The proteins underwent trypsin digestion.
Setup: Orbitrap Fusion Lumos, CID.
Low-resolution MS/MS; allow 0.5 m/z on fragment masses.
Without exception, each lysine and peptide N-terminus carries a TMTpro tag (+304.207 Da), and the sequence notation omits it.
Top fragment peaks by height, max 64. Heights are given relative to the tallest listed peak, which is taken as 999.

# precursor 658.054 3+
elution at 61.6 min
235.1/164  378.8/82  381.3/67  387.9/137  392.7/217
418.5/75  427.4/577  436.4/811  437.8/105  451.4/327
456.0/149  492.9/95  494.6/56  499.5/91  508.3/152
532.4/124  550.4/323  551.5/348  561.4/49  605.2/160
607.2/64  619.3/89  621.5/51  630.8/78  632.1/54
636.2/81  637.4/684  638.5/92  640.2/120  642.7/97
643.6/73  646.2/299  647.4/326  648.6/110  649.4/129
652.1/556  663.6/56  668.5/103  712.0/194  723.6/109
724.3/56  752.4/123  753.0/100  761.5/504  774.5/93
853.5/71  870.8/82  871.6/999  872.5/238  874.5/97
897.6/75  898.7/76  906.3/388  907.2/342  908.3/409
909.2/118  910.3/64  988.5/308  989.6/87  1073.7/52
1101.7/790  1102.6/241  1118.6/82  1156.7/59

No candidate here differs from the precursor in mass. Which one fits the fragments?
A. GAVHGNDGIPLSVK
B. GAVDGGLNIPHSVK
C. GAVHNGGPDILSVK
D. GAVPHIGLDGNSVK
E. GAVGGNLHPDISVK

Option B.

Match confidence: 99%
Ion assignments:
871.6,y5
436.4,y5^2
1101.7,b9
637.4,y3
652.1,p-18^3
761.5,b6 or b13^2
551.5,b9^2
451.4,y1
647.4,b4
550.4,y2
988.5,b8
1102.6,b9 M+1
872.5,y5 M+1
712.0,b12^2 or y11-18^2
387.9,y4^2
532.4,b3
752.4,b13-18^2
437.8,b7^2
668.5,b11^2
874.5,b7
492.9,y6^2
774.5,y4
638.5,y3 M+1
619.3,y3-18 or a4
989.6,b8 M+1
853.5,y5-18
381.3,b6^2
663.6,y10^2